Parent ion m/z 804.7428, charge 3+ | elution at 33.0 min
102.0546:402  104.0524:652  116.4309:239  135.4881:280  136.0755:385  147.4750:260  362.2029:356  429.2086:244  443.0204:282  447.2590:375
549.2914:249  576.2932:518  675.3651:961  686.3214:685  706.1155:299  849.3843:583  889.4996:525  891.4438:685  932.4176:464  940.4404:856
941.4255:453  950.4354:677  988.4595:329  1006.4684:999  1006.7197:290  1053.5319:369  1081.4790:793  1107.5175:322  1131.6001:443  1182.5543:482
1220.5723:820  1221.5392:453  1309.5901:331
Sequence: GVTHSSLEEIEVNQTLAEISQK
ID confidence: fairly confident
Mods: none | Chemical formula: C102H170N28O39 | Calculated mass: 2411.2180 Da | Backbone bonds with an ion: 7 of 21 | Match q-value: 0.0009 | Protein: DeoR/GlpR transcriptional regulator (CPZ25_001235, A0A4P9C5Z2) | Precursor neutral mass: 2411.207 Da | Order not fixed by the main ion series: G1-E9, N13-Q14, T15-L16, A17-I19, S20-K22
Labelled peaks: imm. E at 102.0546; y3 at 362.2029; y6 at 675.3651; y8 at 889.4996; b9 at 940.4404; b10 at 1053.5319; y10 at 1131.6001; b11 at 1182.5543
Probable co-eluting peptide: NKGEWAYTMIDVDSEVESNVK [z=3] - b4 at 429.2086; y4 at 447.2590; b6 at 686.3214; b7 at 849.3843; y8 at 891.4438; b8 at 950.4354; y9 at 1006.4684; b9 at 1081.4790; b11 at 1309.5901

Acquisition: Organism(s): Eubacterium maltosivorans. Sample conditions: material: cells; medium: basal medium with 2.5 g/L peptone and 2.5 g/L yeast extract; time: late exponential phase. Digestion was done with trypsin. Peptides were fragmented with HCD and the spectra were recorded on Orbitrap Exploris 480.